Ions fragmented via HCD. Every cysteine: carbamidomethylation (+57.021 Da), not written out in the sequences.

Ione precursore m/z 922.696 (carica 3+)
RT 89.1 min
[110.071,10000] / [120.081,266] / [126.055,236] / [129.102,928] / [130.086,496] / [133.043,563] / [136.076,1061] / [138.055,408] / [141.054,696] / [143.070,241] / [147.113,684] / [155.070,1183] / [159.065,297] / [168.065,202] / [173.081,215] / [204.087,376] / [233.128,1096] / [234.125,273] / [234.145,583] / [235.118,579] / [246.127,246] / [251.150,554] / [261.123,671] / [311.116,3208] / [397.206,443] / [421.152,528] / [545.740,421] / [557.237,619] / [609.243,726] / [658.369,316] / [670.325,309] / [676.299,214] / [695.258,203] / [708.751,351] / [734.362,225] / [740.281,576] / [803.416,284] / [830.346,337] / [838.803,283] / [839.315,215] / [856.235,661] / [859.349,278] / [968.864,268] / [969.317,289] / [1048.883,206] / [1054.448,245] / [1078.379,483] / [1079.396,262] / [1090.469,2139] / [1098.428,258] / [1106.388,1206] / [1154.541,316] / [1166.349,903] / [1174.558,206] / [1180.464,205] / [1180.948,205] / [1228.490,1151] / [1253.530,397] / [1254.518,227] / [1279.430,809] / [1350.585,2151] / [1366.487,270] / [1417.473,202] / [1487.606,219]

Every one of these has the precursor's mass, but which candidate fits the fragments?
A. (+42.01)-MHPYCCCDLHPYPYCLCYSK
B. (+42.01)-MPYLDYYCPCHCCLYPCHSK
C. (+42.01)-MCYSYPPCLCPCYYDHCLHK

The answer is A. Matched b and y ions per candidate: 19 for A, 2 for B and 1 for C.

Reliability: high, 99%
What each peak is: 147.113 = y1, 234.145 = y2, 397.206 = y3, 557.237 = y4, 670.325 = y5, 830.346 = y6, 1090.469 = y8, 545.740 = y8 2+, 1253.530 = y9, 1350.585 = y10, 1098.428 = y16 2+, 1228.490 = y18 2+, 311.116 = b2, 1166.349 = b8, 1279.430 = b9, 708.751 = b10 2+, 838.803 = b12 2+, 968.864 = b14 2+, 1048.883 = b15 2+, 129.102 = y1-H2O, 130.086 = y1-NH3, 233.128 = int. PY-CO, 235.118 = int. HP, 251.150 = int. LH, 261.123 = int. PY, 421.152 = int. PYC, 110.071 = imm. H, 133.043 = imm. C(cam), 136.076 = imm. Y